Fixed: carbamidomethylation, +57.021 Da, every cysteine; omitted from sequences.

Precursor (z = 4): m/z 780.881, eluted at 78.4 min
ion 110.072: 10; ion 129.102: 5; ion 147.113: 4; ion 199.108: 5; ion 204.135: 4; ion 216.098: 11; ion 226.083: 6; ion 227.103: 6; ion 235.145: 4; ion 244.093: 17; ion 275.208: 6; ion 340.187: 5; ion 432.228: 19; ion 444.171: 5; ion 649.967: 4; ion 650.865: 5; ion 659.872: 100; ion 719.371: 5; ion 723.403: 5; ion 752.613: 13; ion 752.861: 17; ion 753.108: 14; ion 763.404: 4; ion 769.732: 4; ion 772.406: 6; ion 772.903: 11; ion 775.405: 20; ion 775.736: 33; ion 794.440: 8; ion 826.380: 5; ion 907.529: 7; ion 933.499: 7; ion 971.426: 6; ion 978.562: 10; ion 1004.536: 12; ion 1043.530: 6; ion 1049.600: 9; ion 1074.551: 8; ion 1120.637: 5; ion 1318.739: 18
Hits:
1) IPEINSSDMSAHVTSPSGHVTEAEIVPMGK, 60%
2) none of these, 40%
Marked peaks: 432.23 is y_4, 752.86 is y_29^4+ isotope, 753.11 is y_29^4+ 2nd isotope, 752.61 is y_29^4+, 110.07 is H immonium, 1074.55 is y_10, 340.19 is b_3, 826.38 is b_24^3+, 129.10 is y_1-H2O, 204.14 is y_2, 649.97 is b_19^3+, 147.11 is y_1
Likely interfering peptide: AEQDIATLEQSISR (2+, m/z 780.90): 444.17 is b_4, 719.37 is y_6, 933.50 is y_8, 1004.54 is y_9

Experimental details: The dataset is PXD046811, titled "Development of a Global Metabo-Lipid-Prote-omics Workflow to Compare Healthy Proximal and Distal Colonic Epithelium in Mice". Organism: Mus musculus. Experimental condition: genotype: wild type; health: healthy. Proteins were cut into peptides with trypsin. The instrument in this experiment was Q Exactive HF-X; ions were fragmented by HCD.